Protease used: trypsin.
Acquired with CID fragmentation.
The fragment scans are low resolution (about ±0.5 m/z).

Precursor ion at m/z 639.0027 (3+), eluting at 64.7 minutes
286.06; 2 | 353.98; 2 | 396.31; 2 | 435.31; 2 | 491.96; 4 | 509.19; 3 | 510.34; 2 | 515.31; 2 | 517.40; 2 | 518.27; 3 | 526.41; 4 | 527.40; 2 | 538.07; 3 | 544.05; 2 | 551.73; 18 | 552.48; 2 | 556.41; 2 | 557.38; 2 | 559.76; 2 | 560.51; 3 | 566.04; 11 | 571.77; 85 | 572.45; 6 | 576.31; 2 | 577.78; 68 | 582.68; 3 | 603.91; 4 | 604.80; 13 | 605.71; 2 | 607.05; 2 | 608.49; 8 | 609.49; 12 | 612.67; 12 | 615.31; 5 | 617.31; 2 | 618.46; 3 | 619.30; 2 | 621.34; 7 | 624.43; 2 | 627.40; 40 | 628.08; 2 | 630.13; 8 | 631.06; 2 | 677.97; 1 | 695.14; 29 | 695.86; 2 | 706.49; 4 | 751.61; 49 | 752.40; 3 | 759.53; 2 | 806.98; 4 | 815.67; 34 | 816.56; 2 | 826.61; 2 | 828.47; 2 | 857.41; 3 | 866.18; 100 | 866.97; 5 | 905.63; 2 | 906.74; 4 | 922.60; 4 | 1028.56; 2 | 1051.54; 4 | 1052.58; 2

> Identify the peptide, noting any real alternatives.
* ALTQLNYELYSTGGTKR	0.99

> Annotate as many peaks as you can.
518.27 (y(5)), 706.49 (y(7) +ST), 435.31 (y(8)^2+ +Y), 491.96 (y(9)^2+ +L), 556.41 (y(10)^2+ +E), 695.14 (y(12)^2+ +NY), 751.61 (y(13)^2+ +L), 815.67 (y(14)^2+ +Q), 866.18 (y(15)^2+ +T), 577.78 (y(15)^3+), 922.60 (y(16)^2+ +L), 609.49 (y(16)-H2O^3+), 396.31 (b(4)-H2O), 1028.56 (b(9)-H2O)

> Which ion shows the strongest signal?
The peak at m/z 866.18 belongs to y(15)^2+, i.e. the last 15 residues (TQLNYELYSTGGTKR), charge 2+.